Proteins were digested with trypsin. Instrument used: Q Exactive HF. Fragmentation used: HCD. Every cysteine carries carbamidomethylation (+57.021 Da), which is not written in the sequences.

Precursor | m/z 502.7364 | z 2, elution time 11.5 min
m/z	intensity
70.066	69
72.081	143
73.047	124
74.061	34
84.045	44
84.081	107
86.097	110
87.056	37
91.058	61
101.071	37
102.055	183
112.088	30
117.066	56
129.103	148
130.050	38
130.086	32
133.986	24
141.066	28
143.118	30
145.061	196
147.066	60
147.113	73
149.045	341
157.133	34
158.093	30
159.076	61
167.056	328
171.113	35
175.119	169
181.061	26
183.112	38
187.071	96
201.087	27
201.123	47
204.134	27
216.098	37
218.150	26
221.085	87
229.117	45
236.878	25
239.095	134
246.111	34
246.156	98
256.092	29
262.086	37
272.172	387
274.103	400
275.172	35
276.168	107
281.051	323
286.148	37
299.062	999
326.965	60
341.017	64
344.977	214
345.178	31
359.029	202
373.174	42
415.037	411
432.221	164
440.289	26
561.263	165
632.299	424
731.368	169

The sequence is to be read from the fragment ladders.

The 2+ precursor at m/z 502.7364 corresponds to a neutral mass of 1003.458 Da.

y ions read from the C-terminal end; the starting point is water plus a proton (19.018):
y1 175.119: +156.101 = R
y2 246.156: +71.037 = A
y ion 432.221: +186.065 = perhaps W, or A + D, or E + G (order unknown)
y ion 561.263: +129.042 = E
y ion 632.299: +71.036 = A
y ion 731.368: +99.069 = V
The last y ion falls 273.10 short of MH+, which corresponds to perhaps C(+57.02) + L/I, or S + W (order unknown)

b series, N-terminal residue first, counted from a proton (1.007):
b2 145.061: +144.054 = perhaps G + S (order unknown)
b3 274.103: +129.042 = E
b4 373.174: +99.071 = V

Sequence with mass gaps: [144.054]EVAE[186.065]AR.

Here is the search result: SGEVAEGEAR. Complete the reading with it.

The gap of 144.054 is SG, calculated 144.053.
The gap of 186.065 is GE, calculated 186.064.
The whole peptide comes to 1003.457 Da, against 1003.458 measured.

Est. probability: 99%
Marked peaks: 72.08 immonium V, 84.05 immonium E-H2O, 102.06 immonium E, 112.09 immonium R-NH3, 117.07 a2, 145.06 b2, 158.09 y1-NH3, 175.12 y1, 246.11 a3, 246.16 y2, 256.09 b3-H2O, 274.10 b3, 345.18 a4, 373.17 b4, 432.22 y4, 561.26 y5, 632.30 y6, 731.37 y7